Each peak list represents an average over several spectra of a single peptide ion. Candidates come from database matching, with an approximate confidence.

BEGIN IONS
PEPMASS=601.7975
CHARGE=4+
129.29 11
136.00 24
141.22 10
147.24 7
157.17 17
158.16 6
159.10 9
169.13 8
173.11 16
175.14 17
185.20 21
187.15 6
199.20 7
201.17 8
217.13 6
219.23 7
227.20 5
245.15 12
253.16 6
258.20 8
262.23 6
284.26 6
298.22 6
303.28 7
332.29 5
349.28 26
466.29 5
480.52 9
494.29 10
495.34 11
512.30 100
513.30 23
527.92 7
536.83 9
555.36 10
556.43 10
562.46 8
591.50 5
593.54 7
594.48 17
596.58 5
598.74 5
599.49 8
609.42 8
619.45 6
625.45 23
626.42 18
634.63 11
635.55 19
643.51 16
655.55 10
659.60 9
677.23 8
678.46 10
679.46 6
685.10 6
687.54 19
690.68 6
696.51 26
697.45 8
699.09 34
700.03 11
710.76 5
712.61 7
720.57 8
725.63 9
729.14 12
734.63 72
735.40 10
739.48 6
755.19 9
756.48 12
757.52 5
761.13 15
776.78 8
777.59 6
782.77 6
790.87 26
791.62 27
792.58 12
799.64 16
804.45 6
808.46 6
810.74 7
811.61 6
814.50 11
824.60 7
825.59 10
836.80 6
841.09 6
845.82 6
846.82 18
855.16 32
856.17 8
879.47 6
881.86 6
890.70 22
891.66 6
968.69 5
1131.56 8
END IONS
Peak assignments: 262.23 = y2, 349.28 = y3, 512.30 = y4, 625.45 = y5, 696.51 = y6, 824.60 = y7, 201.17 = b2, 258.20 = b3, 609.42 = b6, 756.48 = b7, 1131.56 = b10, 699.09 = b12++, 734.63 = b13++, 790.87 = b14++, 855.16 = b15++, 890.70 = b16++, 157.17 = y1-H2O, 332.29 = y3-NH3, 495.34 = y4-NH3, 678.46 = y6-H2O, 725.63 = b13-H2O++, 175.14 = y1 or y3++, 494.29 = b5 or y4-H2O, 513.30 = y4 iso1, 697.45 = y6 iso1, 757.52 = b7 iso1
ID: SLGVHDFPYDHQALQAIYSSR
ID confidence: very strong, 99%
Mods: none
Elemental formula: C108H158N30O33
Monoisotopic mass: 2403.1608 Da
Matched intensity: 44%
Source protein: Ent-copalyl diphosphate synthase 2, chloroplastic (CPPS2, A0A1D6K6U5)
Protein's organism: Zea mays

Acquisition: Organism: Zea mays. For these spectra the fragmentation method was HCD. Fragment tolerance: 0.5 m/z.